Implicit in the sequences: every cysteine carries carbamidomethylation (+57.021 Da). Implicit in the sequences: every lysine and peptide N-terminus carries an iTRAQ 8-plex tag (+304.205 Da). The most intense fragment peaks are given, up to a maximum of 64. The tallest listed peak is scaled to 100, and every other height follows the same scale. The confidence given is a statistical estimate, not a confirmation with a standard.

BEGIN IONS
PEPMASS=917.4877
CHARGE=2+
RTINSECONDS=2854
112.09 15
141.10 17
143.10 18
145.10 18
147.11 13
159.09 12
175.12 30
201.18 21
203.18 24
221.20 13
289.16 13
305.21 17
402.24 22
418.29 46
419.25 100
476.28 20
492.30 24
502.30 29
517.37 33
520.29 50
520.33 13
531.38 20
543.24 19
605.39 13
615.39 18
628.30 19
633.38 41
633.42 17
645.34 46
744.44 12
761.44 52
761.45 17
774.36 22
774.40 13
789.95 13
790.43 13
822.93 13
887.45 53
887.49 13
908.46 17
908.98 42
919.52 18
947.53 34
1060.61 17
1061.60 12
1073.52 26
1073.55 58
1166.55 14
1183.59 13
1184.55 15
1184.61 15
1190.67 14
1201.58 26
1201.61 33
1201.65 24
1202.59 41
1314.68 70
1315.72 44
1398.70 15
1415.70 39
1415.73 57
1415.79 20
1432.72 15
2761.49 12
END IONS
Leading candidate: NTIQWLENELNR
Probability correct: 0.99
Modifications: only the fixed ones | Calculated monoisotopic mass: 1832.9688 Da | Precursor mass error: -4.3 ppm | Share of listed intensity explained: 57% | Backbone bonds with an ion: 10 of 11 | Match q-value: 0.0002 | Protein match: Kinesin-1 heavy chain (Kif5b, Q61768) | Residues: 356-367 | Species: Mus musculus | Observed mass: 1832.961 Da | Residues whose order the peaks leave open: N8-E9
Marked peaks: 112.09 imm. R-17 | 159.09 imm. W | 175.12 y1 | 289.16 y2 | 305.21 tag ion | 402.24 y3 | 419.25 b1 | 492.30 a2 | 502.30 b2-18 | 520.29 b2 | 605.39 a3 | 615.39 b3-18 | 628.30 y5-17 | 633.38 b3 | 645.34 y5 | 761.45 b4 | 774.36 y6 | 887.45 y7 | 908.46 precursor-18^2+ | 908.98 precursor-17^2+ | 947.53 b5 | 1060.61 b6 | 1073.52 y8 | 1183.59 y9-18 | 1184.55 y9-17 | 1201.61 y9 | 1314.68 y10 | 1398.70 y11-17 | 1415.70 b9-17 | 1415.73 y11 | 1432.72 b9

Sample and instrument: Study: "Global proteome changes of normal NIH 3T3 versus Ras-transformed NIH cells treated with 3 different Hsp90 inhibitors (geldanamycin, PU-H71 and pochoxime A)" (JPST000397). Source species: Mus musculus. Recorded for this sample: material: cultured fibroblast cells; time: 24 h treatment; medium: DMEM with 10% fetal bovine serum; mixed in run: normal NIH-3T3 and Ras-transformed NIH-3T3 cells treated with vehicle (DMSO), geldanamycin, PU-H71 or pochoxime A. Digest: trypsin. Source instrument: TripleTOF 5600.